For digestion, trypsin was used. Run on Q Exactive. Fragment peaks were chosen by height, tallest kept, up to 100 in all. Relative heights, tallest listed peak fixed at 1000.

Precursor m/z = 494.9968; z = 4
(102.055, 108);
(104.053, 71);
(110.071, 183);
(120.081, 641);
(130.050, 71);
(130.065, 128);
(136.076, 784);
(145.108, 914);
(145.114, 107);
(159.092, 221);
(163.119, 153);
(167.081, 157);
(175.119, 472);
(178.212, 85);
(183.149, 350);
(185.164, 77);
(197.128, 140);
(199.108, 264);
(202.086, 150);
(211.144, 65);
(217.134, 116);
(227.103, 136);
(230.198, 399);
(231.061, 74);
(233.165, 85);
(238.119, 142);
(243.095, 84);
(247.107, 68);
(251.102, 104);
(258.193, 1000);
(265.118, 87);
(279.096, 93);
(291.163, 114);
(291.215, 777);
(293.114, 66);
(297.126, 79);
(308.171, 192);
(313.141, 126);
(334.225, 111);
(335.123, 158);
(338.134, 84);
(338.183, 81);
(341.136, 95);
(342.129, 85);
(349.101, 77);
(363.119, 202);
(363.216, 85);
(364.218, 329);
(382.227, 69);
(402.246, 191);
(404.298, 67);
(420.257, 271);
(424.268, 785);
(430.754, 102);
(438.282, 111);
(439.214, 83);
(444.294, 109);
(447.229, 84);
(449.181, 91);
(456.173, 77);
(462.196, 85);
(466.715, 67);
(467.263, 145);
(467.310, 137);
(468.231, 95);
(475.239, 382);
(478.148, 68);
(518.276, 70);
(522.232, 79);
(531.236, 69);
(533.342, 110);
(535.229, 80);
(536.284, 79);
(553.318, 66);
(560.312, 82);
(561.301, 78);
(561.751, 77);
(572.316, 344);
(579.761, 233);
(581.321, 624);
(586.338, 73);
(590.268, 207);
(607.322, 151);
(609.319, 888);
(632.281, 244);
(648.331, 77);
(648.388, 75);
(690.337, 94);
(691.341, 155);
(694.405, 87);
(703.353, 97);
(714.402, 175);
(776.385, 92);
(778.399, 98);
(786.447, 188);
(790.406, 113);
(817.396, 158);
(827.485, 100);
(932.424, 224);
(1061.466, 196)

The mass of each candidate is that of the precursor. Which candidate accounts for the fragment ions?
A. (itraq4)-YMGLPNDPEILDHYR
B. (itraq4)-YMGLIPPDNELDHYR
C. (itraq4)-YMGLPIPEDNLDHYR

Answer: C
Series b and y, matched ions: 8 for A, 11 for B and 14 for C.

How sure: 0.99
Peaks accounted for:
  102.055 immonium E
  104.053 immonium M
  110.071 immonium H
  136.076 immonium Y
  145.108 whole tag
  175.119 y1
  308.171 b1
  338.183 y2
  342.129 int PED
  439.214 b2
  456.173 int PEDN
  466.715 y7++
  475.239 y3
  522.232 y8-H2O++
  531.236 y8++
  579.761 y9++
  581.321 a4
  590.268 y4
  609.319 b4
  703.353 y5
  817.396 y6
  932.424 y7
  1061.466 y8